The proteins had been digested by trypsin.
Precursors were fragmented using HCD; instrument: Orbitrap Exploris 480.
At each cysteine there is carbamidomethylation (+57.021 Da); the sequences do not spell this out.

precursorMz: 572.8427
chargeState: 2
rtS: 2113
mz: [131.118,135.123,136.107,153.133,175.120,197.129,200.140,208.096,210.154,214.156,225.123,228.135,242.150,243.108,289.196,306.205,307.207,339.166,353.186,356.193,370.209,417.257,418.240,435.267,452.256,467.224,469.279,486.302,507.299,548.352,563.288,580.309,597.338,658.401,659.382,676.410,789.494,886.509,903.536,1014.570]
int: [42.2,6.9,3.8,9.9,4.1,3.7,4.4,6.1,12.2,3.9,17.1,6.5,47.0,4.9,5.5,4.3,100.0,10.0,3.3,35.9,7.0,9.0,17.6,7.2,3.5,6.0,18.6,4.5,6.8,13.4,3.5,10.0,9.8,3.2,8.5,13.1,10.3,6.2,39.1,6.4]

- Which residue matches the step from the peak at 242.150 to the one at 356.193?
  gap=114.043; residue=asparagine (N); residue mass=114.043

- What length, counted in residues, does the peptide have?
  Its length is 10 residues.

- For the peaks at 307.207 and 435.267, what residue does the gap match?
  The separation is 128.060, consistent with glutamine (Q) at residue mass 128.059.

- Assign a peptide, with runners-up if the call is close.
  {"LQNLQLQPGK[Label:13C(6)]": 0.99}

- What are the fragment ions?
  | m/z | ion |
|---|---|
| 153.133 | y1 |
| 210.154 | y2 |
| 307.207 | y3 |
| 435.267 | y4 |
| 548.352 | y5 |
| 676.410 | y6 |
| 789.494 | y7 |
| 903.536 | y8 |
| 242.150 | b2 |
| 356.193 | b3 |
| 469.279 | b4 |
| 597.338 | b5 |
| 135.123 | y1-H2O |
| 136.107 | y1-NH3 |
| 289.196 | y3-H2O |
| 417.257 | y4-H2O |
| 418.240 | y4-NH3 |
| 659.382 | y6-NH3 |
| 886.509 | y8-NH3 |
| 1014.570 | y9-NH3 |
| 225.123 | b2-NH3 |
| 339.166 | b3-NH3 |
| 452.256 | b4-NH3 |
| 580.309 | b5-NH3 |
| 214.156 | a2 |
| 200.140 | internal-NL-CO |
| 228.135 | internal-NL |
| 243.108 | internal-QN |
| 370.209 | internal-QLQ |

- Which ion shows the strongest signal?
  m/z 307.207: y3, the last 3 residues (PGK), charge 1+.

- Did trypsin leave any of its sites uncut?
  Zero.